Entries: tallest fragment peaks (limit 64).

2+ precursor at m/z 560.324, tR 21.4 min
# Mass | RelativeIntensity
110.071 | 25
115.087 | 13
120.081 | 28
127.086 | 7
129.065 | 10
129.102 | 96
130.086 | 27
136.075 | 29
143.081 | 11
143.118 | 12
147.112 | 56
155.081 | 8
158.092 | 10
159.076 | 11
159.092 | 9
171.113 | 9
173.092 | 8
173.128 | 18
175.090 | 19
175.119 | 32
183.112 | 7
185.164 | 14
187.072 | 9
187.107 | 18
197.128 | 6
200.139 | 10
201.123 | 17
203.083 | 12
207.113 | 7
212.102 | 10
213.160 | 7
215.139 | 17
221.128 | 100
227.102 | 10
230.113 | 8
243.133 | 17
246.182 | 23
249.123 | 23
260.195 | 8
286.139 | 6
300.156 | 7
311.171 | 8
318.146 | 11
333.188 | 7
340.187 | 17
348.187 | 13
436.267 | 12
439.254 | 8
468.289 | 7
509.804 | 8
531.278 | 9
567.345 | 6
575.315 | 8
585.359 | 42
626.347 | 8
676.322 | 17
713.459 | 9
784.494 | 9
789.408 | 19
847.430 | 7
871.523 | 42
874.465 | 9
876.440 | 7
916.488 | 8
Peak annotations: y1 +K at 147.11, y2 +V at 246.18, y5 +PLE at 585.36, y6 +K at 713.46, y7 +A at 784.49, y8 +S at 871.52, y8 2+ at 436.27, y9 2+ +F at 509.80, b2 +TF at 249.12, b8 at 874.47, y1-H2O at 129.10, y1-NH3 at 130.09, y5-H2O at 567.35, b3-H2O at 318.15, a2 at 221.13, internal PLE at 340.19, internal PLEV at 439.25, imm F at 120.08
Proposed sequence: TFSAKPLEVK (prob. 0.99)
Modifications: none
Formula: C52H86N12O15
Bonds covered: 7 of 9
Neutral mass: 1118.633 Da

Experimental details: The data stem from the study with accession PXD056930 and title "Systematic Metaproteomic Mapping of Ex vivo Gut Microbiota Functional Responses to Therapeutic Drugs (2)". The digest was prepared with trypsin. Acquisition: HCD on Orbitrap Exploris 480.